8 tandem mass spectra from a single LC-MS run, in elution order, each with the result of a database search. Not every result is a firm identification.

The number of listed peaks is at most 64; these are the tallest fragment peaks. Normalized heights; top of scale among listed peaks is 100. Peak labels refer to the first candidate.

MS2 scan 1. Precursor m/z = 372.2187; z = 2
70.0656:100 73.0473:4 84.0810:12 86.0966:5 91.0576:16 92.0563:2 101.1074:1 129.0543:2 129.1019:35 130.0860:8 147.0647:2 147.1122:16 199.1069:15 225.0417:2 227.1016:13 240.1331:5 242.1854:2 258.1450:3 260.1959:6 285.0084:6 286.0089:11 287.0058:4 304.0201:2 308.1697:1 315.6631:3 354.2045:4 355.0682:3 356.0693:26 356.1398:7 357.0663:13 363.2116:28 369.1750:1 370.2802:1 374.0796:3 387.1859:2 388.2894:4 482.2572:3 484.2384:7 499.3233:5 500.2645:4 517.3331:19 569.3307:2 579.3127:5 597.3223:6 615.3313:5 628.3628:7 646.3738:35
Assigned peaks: -
Likeliest peptide: no peptide assigned

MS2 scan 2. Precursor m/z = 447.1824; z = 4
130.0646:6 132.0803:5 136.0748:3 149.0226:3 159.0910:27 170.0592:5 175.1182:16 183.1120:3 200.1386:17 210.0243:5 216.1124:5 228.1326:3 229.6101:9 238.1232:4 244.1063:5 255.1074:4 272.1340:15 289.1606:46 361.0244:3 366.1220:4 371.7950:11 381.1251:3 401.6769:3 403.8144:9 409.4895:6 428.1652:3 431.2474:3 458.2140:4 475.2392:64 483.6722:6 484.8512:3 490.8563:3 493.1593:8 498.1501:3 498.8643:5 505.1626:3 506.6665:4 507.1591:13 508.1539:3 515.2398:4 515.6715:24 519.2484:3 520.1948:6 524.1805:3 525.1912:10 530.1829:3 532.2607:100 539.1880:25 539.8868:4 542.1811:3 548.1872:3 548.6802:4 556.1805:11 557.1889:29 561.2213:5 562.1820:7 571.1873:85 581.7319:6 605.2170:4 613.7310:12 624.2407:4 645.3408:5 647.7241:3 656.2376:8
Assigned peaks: 175.1182 is y(1) | 289.1606 is y(2) | 475.2392 is y(3) | 238.1232 is y(3)^2 | 532.2607 is y(4) | 645.3408 is y(5) | 520.1948 is y(12)^3 | 228.1326 is b(2) | 507.1591 is b(8)^2 | 571.1873 is b(9)^2 | 656.2376 is b(11)^2 | 272.1340 is y(2)-17 | 458.2140 is y(3)-17 | 229.6101 is y(3)-17^2 | 498.1501 is b(8)-18^2 | 562.1820 is b(9)-18^2 | 647.7241 is b(11)-17^2 | 200.1386 is a(2) | 216.1124 is internal-GW-28 | 244.1063 is internal-GW | 159.0910 is immonium W
Likeliest peptide: NIHESC[Carbamidomethyl]M[Oxidation]SQIGWNR, carrying a calcium ion in place of two protons (+37.947 Da) at an undetermined site [good, 85%]
From protein: Glucose-6-phosphate 1-dehydrogenase (G6PD, P11413)
Protein positions: 153-166
Organism: Homo sapiens

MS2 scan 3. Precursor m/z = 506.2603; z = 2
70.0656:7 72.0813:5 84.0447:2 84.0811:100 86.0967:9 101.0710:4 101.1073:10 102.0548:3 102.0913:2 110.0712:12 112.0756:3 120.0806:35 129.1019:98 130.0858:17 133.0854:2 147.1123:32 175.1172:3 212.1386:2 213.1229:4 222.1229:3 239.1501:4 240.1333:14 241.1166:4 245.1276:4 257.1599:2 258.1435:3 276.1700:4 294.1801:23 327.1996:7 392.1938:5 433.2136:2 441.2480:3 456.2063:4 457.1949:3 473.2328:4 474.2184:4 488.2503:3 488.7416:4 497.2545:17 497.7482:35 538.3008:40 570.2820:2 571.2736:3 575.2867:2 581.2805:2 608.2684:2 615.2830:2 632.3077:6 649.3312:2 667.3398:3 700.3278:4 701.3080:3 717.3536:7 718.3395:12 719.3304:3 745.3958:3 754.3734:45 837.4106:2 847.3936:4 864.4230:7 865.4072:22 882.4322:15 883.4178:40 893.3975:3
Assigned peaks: 147.1123 is y(1) | 294.1801 is y(2) | 441.2480 is y(3) | 538.3008 is y(4) | 667.3398 is y(5) | 754.3734 is y(6) | 883.4178 is y(7) | 258.1435 is b(2) | 474.2184 is b(4) | 571.2736 is b(5) | 718.3395 is b(6) | 865.4072 is b(7) | 129.1019 is y(1)-18 | 130.0858 is y(1)-17 | 276.1700 is y(2)-18 | 649.3312 is y(5)-18 | 240.1333 is b(2)-18 | 241.1166 is b(2)-17 | 456.2063 is b(4)-18 | 457.1949 is b(4)-17 | 700.3278 is b(6)-18 | 701.3080 is b(6)-17 | 847.3936 is b(7)-18 | 101.1073 is a(1) | 837.4106 is a(7) | 497.2545 is prec-18^2 | 497.7482 is prec-17^2 | 245.1276 is internal-PF | 392.1938 is internal-PFF | 70.0656 is immonium P | 84.0447 is immonium E-18 | 84.0811 is immonium K-17 | 102.0548 is immonium E | 120.0806 is immonium F
Likeliest peptide: KQ[Deamidated]SEPFFK [firm, 99%]
Chemical formula: C48H70N10O14
Calculated monoisotopic mass: 1010.5073 Da
Matched intensity: 82%
From protein: Glucose-6-phosphate 1-dehydrogenase (G6PD, P11413)
Protein positions: 82-89
Organism: Homo sapiens

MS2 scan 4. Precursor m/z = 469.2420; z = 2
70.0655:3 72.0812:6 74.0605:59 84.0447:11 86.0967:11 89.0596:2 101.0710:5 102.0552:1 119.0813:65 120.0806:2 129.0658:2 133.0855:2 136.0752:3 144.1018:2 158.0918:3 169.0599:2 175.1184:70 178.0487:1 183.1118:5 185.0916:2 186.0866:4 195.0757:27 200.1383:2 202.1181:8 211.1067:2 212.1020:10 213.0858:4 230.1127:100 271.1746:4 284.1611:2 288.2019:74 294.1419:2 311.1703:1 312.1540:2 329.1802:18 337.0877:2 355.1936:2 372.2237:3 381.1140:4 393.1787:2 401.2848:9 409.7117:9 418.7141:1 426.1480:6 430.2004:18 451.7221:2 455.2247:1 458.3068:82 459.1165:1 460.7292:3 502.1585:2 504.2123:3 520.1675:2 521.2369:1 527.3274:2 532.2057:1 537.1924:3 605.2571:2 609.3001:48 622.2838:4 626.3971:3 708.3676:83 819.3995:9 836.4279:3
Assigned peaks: 175.1184 is y(1) | 288.2019 is y(2) | 401.2848 is y(3) | 458.3068 is y(4) | 609.3001 is y(5) | 708.3676 is y(6) | 836.4279 is y(7) | 418.7141 is y(7)^2 | 230.1127 is b(2) | 329.1802 is b(3) | 537.1924 is b(5) | 158.0918 is y(1)-17 | 271.1746 is y(2)-17 | 819.3995 is y(7)-17 | 212.1020 is b(2)-18 | 213.0858 is b(2)-17 | 311.1703 is b(3)-18 | 312.1540 is b(3)-17 | 520.1675 is b(5)-17 | 74.0605 is a(1) | 202.1181 is a(2) | 460.7292 is prec-17^2 | 72.0812 is immonium V | 84.0447 is immonium Q-17 | 86.0967 is immonium L/I | 101.0710 is immonium Q
Likeliest peptide: TQVC[Trioxidation]GILR [good, 90%]
Chemical formula: C37H68N12O14S
Calculated monoisotopic mass: 936.4699 Da
Matched intensity: 76%
From protein: Glucose-6-phosphate 1-dehydrogenase (G6PD, P11413)
Protein positions: 10-17
Organism: Homo sapiens

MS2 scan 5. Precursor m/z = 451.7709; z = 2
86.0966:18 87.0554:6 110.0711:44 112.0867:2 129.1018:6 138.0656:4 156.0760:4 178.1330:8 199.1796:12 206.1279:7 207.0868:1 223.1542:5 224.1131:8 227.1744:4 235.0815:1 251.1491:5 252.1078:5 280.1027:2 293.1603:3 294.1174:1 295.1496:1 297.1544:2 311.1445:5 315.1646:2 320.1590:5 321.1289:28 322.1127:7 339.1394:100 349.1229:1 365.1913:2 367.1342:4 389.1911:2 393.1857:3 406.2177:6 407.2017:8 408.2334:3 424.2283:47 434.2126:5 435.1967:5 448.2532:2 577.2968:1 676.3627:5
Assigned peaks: 320.1590 is y(3) | 448.2532 is y(4) | 577.2968 is y(5) | 676.3627 is y(6) | 227.1744 is b(2) | 199.1796 is a(2) | 86.0966 is immonium L/I
Likeliest peptide: IIVEKPFG [fair, 75%]

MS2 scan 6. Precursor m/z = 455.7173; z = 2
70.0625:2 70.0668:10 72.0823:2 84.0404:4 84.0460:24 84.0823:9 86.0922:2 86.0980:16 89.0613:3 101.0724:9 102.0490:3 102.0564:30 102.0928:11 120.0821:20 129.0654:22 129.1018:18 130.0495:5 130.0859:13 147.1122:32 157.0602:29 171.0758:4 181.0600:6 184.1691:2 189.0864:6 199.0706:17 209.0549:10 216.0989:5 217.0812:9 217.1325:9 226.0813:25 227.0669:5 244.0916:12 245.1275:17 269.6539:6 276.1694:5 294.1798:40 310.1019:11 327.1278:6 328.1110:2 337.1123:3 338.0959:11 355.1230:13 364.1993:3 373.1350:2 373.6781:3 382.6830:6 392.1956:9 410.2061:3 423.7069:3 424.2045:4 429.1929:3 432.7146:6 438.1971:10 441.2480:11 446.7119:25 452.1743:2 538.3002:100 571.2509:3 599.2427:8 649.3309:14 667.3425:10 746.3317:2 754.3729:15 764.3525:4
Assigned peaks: 147.1122 is y(1) | 294.1798 is y(2) | 441.2480 is y(3) | 538.3002 is y(4) | 269.6539 is y(4)^2 | 667.3425 is y(5) | 754.3729 is y(6) | 157.0602 is b(1) | 244.0916 is b(2) | 373.1350 is b(3) | 129.1018 is y(1)-18 | 130.0859 is y(1)-17 | 276.1694 is y(2)-18 | 649.3309 is y(5)-18 | 226.0813 is b(2)-18 | 227.0669 is b(2)-17 | 355.1230 is b(3)-18 | 452.1743 is b(4)-18 | 599.2427 is b(5)-18 | 129.0654 is a(1) | 216.0989 is a(2) | 446.7119 is prec-18^2 | 189.0864 is internal-SE-28 | 199.0706 is internal-SE-18 | 217.0812 is internal-SE | 217.1325 is internal-PF-28 | 245.1275 is internal-PF | 392.1956 is internal-PFF | 70.0668 is immonium P | 120.0821 is immonium F
Likeliest peptide: [Formyl]-QSEPFFK [good, 85%]
Chemical formula: C43H59N9O13
Calculated monoisotopic mass: 909.4232 Da
Matched intensity: 69%
From protein: Glucose-6-phosphate 1-dehydrogenase (G6PD, P11413)
Protein positions: 83-89
Organism: Homo sapiens

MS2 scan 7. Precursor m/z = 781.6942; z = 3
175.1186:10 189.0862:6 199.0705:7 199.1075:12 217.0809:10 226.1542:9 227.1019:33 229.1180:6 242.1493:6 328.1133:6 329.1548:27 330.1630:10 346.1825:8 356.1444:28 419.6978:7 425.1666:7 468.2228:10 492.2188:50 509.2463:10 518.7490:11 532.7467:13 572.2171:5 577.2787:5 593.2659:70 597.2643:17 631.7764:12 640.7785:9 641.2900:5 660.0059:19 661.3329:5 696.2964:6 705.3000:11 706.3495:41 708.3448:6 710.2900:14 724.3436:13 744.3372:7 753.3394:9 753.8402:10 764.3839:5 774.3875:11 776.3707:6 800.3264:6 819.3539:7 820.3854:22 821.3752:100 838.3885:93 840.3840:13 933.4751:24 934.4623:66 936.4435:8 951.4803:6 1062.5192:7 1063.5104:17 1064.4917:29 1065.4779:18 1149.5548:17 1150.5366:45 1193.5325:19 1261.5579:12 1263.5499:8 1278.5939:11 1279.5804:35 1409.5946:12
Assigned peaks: -
Likeliest peptide: unidentified

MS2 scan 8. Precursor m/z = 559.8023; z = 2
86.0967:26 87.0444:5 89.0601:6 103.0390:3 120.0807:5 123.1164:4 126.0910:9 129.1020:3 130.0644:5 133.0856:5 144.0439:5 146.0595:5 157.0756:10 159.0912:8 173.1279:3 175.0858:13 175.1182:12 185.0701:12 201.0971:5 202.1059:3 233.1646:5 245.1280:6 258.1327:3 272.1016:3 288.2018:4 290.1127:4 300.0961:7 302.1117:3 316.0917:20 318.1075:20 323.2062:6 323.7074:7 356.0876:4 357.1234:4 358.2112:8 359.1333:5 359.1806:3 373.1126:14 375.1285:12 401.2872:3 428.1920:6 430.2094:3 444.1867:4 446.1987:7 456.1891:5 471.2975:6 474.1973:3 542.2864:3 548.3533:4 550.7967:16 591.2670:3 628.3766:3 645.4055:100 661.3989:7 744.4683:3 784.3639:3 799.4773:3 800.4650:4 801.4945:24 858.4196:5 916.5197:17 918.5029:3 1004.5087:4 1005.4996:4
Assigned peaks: 175.1182 is y(1) | 288.2018 is y(2) | 401.2872 is y(3) | 548.3533 is y(4) | 645.4055 is y(5) | 323.2062 is y(5)^2 | 744.4683 is y(6) | 801.4945 is y(7) | 916.5197 is y(8) | 318.1075 is b(2) | 375.1285 is b(3) | 474.1973 is b(4) | 628.3766 is y(5)-17 | 300.0961 is b(2)-18 | 456.1891 is b(4)-18 | 175.0858 is a(1) | 290.1127 is a(2) | 446.1987 is a(4) | 550.7967 is prec-18^2 | 245.1280 is internal-PF | 358.2112 is internal-PFI | 471.2975 is internal-PFIL | 86.0967 is immonium L/I | 120.0807 is immonium F | 159.0912 is immonium W
Likeliest peptide: W[Oxidation]DGVPFILR [good, 90%]
Chemical formula: C54H79N13O13
Calculated monoisotopic mass: 1117.5920 Da
Matched intensity: 61%
From protein: Glucose-6-phosphate 1-dehydrogenase (G6PD, P11413)
Protein positions: 349-357
Organism: Homo sapiens

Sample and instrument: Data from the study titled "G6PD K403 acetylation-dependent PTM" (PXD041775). Organism: Homo sapiens. The study asks which posttranslational modifications of G6PD depend on acetylation of lysine 403. Site-specifically acetylated, Flag-tagged G6PD (acetyl-K403, or a control variant) was expressed in HEK293T cells by genetic code expansion, co-expressed with active Fyn kinase or catalytically inactive Fyn. It was then immunoprecipitated and analysed by LC-MS/MS for modification sites. Experimental condition: strain: HEK293T; material: immunoprecipitated Flag-tagged G6PD (gel band); extract: anti-Flag immunoprecipitation, in-gel tryptic digest. Protease used: trypsin. How were the spectra acquired? On Q Exactive, using HCD.